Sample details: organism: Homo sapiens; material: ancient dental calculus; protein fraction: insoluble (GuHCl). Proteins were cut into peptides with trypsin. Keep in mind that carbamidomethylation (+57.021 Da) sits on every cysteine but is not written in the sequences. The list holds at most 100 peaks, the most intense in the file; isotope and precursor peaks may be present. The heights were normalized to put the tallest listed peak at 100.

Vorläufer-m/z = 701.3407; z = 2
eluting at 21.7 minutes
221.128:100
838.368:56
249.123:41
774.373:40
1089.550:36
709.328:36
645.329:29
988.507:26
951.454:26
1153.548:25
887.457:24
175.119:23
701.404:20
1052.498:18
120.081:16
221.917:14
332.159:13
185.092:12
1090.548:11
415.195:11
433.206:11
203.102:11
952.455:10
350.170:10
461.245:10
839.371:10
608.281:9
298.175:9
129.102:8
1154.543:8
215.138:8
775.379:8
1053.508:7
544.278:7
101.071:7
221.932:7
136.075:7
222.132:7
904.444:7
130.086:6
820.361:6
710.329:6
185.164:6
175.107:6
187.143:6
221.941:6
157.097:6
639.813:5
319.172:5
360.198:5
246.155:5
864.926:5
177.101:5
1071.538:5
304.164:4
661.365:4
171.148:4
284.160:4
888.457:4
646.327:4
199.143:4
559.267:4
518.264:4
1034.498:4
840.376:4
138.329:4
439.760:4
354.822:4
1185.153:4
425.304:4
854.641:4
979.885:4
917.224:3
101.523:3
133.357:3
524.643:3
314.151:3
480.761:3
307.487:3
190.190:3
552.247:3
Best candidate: TFTTLETM(+15.99)TNAR, almost certain
PTMs: oxidation on M8
Elemental formula: C58H96N16O22S
Calculated monoisotopic mass: 1400.6606 Da
Intensity explained: 75%
Observed mass: 1400.667 Da
Labelled peaks:
175.119,y1
246.155,y2
360.198,y3
461.245,y4
608.281,y5
709.328,y6
838.368,y7
951.454,y8
1052.498,y9
1153.548,y10
249.123,b2
350.170,b3
544.278,y5-CH4SO
645.329,y6-CH4SO
774.373,y7-CH4SO
820.361,y7-H2O
887.457,y8-CH4SO
988.507,y9-CH4SO
1034.498,y9-H2O
1089.550,y10-CH4SO
332.159,b3-H2O
433.206,b4-H2O
221.128,a2
175.107,internal-TT-CO
185.092,internal-TT-H2O
187.143,internal-TL-CO
203.102,internal-TT
215.138,internal-TL
120.081,immonium F
646.327,y6-CH4SO M+1
710.329,y6 M+1
775.379,y7-CH4SO M+1
839.371,y7 M+1
840.376,y7 M+2
888.457,y8-CH4SO M+1
952.455,y8 M+1
1053.508,y9 M+1
1090.548,y10-CH4SO M+1
1154.543,y10 M+1